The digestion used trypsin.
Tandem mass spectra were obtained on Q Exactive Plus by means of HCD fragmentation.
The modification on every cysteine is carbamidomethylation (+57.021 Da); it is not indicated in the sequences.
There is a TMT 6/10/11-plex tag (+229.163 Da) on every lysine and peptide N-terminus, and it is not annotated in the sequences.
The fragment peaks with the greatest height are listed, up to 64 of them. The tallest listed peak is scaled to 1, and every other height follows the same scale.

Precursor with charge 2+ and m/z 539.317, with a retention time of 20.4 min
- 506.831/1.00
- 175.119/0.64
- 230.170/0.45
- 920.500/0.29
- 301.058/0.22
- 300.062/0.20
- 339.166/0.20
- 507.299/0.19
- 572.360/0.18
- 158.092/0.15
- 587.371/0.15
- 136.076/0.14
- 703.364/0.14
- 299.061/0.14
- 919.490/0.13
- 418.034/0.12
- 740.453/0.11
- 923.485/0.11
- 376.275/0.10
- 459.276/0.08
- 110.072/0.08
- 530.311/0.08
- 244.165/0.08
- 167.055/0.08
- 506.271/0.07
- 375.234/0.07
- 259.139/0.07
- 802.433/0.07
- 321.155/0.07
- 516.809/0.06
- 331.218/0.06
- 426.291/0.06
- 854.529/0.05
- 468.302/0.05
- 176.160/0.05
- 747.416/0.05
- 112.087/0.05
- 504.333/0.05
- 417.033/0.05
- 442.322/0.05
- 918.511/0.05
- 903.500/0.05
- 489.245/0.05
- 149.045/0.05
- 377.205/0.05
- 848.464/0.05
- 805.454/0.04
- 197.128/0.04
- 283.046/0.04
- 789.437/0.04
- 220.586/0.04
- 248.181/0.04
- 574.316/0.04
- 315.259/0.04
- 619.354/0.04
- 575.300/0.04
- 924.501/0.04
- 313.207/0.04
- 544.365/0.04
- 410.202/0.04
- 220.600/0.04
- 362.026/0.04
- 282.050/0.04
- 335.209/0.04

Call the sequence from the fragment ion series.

The neutral mass is 1076.619 Da for the 2+ precursor at m/z 539.317.

y ladder as read from the C-terminus, with water plus a proton (19.018) as the base:
y1 175.119: +156.101 = R
y(n) 506.271: +331.152 = a gap, left open
y(n) 619.354: +113.083 = L/I
y(n) 747.416: +128.062 = Q
What is left from the last y ion to MH+: 330.21 = T with the terminal +229.16

b ladder as read from the N-terminus, with a proton (1.007) as the base:
b1 331.218: +330.211 = T with the terminal +229.16
b2 459.276: +128.058 = Q
b3 572.360: +113.084 = L/I
b5 740.453: +168.093 = a gap, perhaps A + P
b6 903.500: +163.047 = Y
Remainder from the last b ion to MH+ minus water: 156.12 = R

Result: TQL<gap 168.093>YR, incomplete where a mass is shown. Any L could be I.

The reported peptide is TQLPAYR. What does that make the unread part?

PA weighs 168.090, for the gap of 168.093.
Peptide mass: 1076.618 Da (calculated).

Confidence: confident
Fragment assignments:
ion	m/z
Imm-R-NH3	112.087
Imm-Y	136.076
y1-NH3	158.092
y1	175.119
whole tag	230.170
y2-NH3	321.155
b1	331.218
b2	459.276
y4-NH3	489.245
y4	506.271
precursor-H2O^2	530.311
a3	544.365
b3	572.360
y5	619.354
b5	740.453
y6	747.416
b6	903.500